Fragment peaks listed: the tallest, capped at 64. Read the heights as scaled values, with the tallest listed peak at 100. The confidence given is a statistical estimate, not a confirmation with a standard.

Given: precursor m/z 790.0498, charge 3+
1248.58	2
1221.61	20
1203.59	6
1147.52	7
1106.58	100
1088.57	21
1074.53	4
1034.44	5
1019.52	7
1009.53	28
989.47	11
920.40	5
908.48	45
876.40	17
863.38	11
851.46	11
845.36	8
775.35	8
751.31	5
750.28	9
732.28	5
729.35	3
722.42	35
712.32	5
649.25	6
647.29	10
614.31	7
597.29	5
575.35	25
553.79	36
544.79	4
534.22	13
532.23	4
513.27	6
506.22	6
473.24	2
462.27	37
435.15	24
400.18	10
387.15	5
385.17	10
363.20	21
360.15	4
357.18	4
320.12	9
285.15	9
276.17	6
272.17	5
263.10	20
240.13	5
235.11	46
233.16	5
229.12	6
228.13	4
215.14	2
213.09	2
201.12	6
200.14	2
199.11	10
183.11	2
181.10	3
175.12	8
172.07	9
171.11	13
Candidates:
1. DFGDVDTLGNLDPTGEFIVSTR | very strong, 99%
Mods: none; Molecular formula: C103H158N26O38; Precursor error: +1.9 ppm; Intensity explained: 84%; Bonds covered: 19 of 21; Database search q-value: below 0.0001; Measured neutral mass: 2367.128 Da; Residues the ladder does not order: D1-F2, D6-T7
Ions assigned:
1248.58	2 = ?
1221.61	20 = y11
1203.59	6 = y11-H2O
1147.52	7 = b11
1106.58	100 = y10
1088.57	21 = y10-H2O
1074.53	4 = ?
1034.44	5 = b10
1019.52	7 = ?
1009.53	28 = y9
989.47	11 = ?
920.40	5 = b9
908.48	45 = y8
876.40	17 = ?
863.38	11 = b8
851.46	11 = y7
845.36	8 = b8-H2O
775.35	8 = ?
751.31	5 = ?
750.28	9 = b7
732.28	5 = b7-H2O
729.35	3 = ?
722.42	35 = y6
712.32	5 = ?
649.25	6 = ?
647.29	10 = ?
614.31	7 = ?
597.29	5 = ?
575.35	25 = y5
553.79	36 = y10++
544.79	4 = y10-H2O++
534.22	13 = b5
532.23	4 = ?
513.27	6 = ?
506.22	6 = a5
473.24	2 = ?
462.27	37 = y4
435.15	24 = b4
400.18	10 = internal-GNLD
387.15	5 = internal-GDVD
385.17	10 = internal-PTGE
363.20	21 = y3
360.15	4 = ?
357.18	4 = ?
320.12	9 = b3
285.15	9 = internal-LGN
276.17	6 = y2
272.17	5 = ?
263.10	20 = b2
240.13	5 = ?
235.11	46 = a2
233.16	5 = ?
229.12	6 = internal-LD
228.13	4 = internal-NL
215.14	2 = internal-TL
213.09	2 = internal-DP
201.12	6 = internal-LD-CO
200.14	2 = internal-NL-CO
199.11	10 = internal-PT
183.11	2 = ?
181.10	3 = internal-PT-H2O
175.12	8 = y1
172.07	9 = internal-GN
171.11	13 = internal-LG

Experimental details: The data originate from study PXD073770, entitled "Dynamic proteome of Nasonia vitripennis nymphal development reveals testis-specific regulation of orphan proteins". Origin (species): Nasonia vitripennis. The proteins underwent trypsin digestion. Instrument used: Q Exactive HF.